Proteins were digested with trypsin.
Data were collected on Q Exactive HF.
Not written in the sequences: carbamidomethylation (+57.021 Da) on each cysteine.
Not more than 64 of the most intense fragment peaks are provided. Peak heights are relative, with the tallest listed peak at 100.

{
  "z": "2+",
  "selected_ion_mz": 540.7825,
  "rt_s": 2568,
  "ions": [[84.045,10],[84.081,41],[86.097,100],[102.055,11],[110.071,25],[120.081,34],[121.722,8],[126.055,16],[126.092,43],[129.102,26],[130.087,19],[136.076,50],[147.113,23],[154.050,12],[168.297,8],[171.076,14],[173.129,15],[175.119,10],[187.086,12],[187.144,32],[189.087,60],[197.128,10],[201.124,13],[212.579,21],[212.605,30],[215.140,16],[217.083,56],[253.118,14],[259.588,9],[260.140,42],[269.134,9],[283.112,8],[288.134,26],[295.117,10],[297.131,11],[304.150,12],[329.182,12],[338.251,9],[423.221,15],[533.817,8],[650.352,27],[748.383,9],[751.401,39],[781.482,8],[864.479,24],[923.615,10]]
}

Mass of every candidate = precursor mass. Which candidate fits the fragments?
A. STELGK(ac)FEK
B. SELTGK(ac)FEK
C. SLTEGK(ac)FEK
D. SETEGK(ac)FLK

Answer: B (SELTGK(ac)FEK).

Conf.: 99%
Peak assignments:
- y1, 147.113
- y3, 423.221
- y5, 650.352
- y6, 751.401
- y7, 864.479
- b2, 217.083
- y1-H2O, 129.102
- y1-NH3, 130.087
- a2, 189.087
- internal TGK(ac), 329.182
- E-H2O immonium, 84.045
- K-NH3 immonium, 84.081
- L/I immonium, 86.097
- E immonium, 102.055
- F immonium, 120.081
- K(ac)-NH3 immonium, 126.092